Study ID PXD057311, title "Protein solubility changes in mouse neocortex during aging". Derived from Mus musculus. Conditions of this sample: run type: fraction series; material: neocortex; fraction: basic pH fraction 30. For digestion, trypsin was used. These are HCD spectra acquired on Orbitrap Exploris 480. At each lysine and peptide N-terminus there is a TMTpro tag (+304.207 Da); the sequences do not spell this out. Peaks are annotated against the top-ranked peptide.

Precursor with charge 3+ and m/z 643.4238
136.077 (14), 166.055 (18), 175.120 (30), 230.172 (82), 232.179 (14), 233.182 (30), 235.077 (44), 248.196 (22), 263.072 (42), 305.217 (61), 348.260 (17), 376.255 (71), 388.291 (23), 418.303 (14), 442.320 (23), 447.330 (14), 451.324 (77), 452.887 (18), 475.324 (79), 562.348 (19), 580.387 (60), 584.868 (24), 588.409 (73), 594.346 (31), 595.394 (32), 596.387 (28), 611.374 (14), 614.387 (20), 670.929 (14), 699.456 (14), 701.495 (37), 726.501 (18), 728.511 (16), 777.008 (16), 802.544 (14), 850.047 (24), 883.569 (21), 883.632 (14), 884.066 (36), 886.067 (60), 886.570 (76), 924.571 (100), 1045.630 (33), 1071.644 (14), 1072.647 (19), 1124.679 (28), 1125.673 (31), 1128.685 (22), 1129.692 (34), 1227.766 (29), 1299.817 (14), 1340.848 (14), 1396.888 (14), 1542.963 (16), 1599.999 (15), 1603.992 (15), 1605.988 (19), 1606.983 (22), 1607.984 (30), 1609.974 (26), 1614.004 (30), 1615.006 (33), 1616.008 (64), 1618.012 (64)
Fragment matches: 451.324 y1, 883.632 y2, 442.320 y2²⁺, 1227.766 y5, 614.387 y5²⁺, 1340.848 y6, 670.929 y6²⁺, 777.008 y8²⁺, 376.255 b1, 475.324 b2, 588.409 b3, 701.495 b4, 802.544 b5, 1045.630 b7, 348.260 a1, 447.330 a2, 305.217 intact tag
Candidate: AVLLTQDKK (confidence 99%)
PTMs: only the fixed ones
Elemental formula: C69[13C]21H157N15[15N]6O23
Theoretical neutral mass: 1927.2288 Da
Intensity explained: 30%
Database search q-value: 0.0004
From protein: tRNA (guanine(6)-N(2))-methyltransferase THUMP3 (Thumpd3, P97770)
Location: 443-451
Neutral mass: 1927.250 Da